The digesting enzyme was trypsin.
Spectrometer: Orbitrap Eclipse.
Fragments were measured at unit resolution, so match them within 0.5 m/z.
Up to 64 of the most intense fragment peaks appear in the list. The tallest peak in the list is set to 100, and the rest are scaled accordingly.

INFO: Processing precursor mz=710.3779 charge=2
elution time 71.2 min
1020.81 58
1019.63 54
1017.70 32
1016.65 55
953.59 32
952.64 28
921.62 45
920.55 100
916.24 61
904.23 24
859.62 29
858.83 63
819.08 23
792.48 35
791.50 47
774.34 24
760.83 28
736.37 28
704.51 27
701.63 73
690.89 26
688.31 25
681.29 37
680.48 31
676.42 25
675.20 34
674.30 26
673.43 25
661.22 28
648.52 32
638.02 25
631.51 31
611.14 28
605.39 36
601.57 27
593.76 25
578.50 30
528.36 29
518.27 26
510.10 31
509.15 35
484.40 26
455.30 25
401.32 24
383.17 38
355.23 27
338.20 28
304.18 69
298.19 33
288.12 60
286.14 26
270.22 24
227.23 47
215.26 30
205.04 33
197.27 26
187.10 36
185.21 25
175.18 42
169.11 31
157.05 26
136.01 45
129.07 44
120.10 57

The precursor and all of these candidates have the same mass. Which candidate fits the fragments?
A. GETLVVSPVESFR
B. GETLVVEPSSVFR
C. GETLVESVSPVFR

GETLVESVSPVFR (C). Totals of matched b and y ions: 7 for A, 7 for B and 11 for C.

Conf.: 99%
Annotated peaks:
m/z 120.10: F immonium
m/z 169.11: b2-H2O
m/z 175.18: y1
m/z 187.10: b2
m/z 270.22: b3-H2O
m/z 288.12: b3
m/z 401.32: b4
m/z 518.27: y4
m/z 605.39: y5
m/z 701.63: parent-H2O^2+
m/z 704.51: y6
m/z 791.50: y7
m/z 920.55: y8
m/z 921.62: y8 M+1
m/z 1019.63: y9